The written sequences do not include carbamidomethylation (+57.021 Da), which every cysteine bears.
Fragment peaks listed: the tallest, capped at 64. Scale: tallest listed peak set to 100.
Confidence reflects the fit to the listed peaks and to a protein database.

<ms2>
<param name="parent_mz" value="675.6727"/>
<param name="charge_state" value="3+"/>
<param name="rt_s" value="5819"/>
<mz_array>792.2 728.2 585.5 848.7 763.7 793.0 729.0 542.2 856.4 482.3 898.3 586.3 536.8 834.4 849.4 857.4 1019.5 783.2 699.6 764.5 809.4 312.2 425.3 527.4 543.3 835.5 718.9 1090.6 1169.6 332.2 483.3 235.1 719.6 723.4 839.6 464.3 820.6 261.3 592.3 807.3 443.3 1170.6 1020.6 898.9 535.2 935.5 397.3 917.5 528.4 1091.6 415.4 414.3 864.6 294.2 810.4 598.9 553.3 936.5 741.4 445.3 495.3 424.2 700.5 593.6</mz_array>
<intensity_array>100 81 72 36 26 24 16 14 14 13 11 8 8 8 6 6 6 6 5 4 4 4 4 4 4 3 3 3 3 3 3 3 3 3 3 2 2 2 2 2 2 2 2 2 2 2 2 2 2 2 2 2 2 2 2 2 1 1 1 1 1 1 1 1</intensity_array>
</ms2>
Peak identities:
b3-H2O	312.2
b4-H2O	425.3
b4	443.3
b5-H2O	482.3
b5-H2O iso1	483.3
y10^2+	585.5
y12^2+	699.6
b8-H2O	723.4
y13^2+	728.2
y14^2+	763.7
y15^2+	792.2
y7	834.4
y7 iso1	835.5
y16^2+	848.7
b9	856.4
b9 iso1	857.4
y17^2+	898.3
b11	1090.6
b11 iso1	1091.6
y10	1169.6
y10 iso1	1170.6
ID: ETVLGAGLDPHTPGYDVQR
Confidence: confident
Modifications: none
Elemental formula: C88H137N25O30
Calculated mass: 2023.9963 Da
Bond coverage: 9 of 18
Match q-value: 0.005
Protein's organism: Bdellovibrio bacteriovorus
Measured neutral mass: 2023.996 Da

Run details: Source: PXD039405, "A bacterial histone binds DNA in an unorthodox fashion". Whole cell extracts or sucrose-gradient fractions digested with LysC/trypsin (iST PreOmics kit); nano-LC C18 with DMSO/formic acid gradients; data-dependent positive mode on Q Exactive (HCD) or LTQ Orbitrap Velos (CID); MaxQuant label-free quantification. Sample details: organism: Bdellovibrio bacteriovorus; material: cells; extract: sucrose gradient top fraction (soluble cytosolic proteins); method: LTQ Orbitrap Velos, CID, 120 min stepped gradient. Digestion protease: trypsin. Method used for fragmentation: CID. Fragment tolerance: 0.5 m/z.